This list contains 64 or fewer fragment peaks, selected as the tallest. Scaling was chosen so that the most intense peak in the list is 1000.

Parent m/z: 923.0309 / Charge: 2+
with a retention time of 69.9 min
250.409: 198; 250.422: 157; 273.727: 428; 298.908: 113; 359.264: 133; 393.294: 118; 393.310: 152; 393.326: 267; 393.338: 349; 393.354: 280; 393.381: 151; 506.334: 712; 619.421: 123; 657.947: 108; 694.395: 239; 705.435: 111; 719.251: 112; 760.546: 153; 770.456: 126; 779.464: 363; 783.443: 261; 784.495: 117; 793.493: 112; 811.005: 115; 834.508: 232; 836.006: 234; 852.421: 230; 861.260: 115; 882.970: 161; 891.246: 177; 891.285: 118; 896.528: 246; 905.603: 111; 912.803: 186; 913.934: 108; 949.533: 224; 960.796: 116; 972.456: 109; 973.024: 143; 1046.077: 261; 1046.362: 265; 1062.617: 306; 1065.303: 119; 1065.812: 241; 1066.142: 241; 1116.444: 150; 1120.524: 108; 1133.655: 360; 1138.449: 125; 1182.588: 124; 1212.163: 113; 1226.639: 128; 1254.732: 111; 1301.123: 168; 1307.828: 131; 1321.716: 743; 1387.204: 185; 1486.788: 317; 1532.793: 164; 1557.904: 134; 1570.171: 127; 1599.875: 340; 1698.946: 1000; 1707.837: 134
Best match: (carb)-MIPITLALDNTLFLVK - 85%
Calculated monoisotopic mass: 1844.0481 Da
Mass error: -0.5 ppm
Share of listed intensity explained: 46%
Source protein: Aminopeptidase N (Anpep, P97449)
Precursor neutral mass: 1844.047 Da
Order not fixed by the main ion series: P3-L6, N10-T11
Peak annotations:
1698.946,b(15)
1321.716,b(12)-H2O
506.334,y(4)
779.464,y(14)(2+)
1133.655,y(10)
1599.875,b(14)
1486.788,b(13)
1062.617,y(9)
783.443,b(7)
896.528,b(8)
694.395,b(6)-H2O
836.006,y(15)(2+)
834.508,y(7)
949.533,y(8)
1557.904,y(14)
359.264,y(3)
1226.639,b(11)
770.456,y(14)-H2O(2+)
619.421,y(5)

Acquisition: The sample was prepared from Mus musculus. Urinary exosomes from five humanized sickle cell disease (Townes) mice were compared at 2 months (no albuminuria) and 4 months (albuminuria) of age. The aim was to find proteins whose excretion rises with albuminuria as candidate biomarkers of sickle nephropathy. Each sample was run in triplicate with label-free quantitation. Sample details: genotype: humanized sickle cell disease (Townes); material: urinary exosomes. The peptides come from proteins digested with trypsin. Peptides were fragmented with CID and the spectra were recorded on LTQ Orbitrap.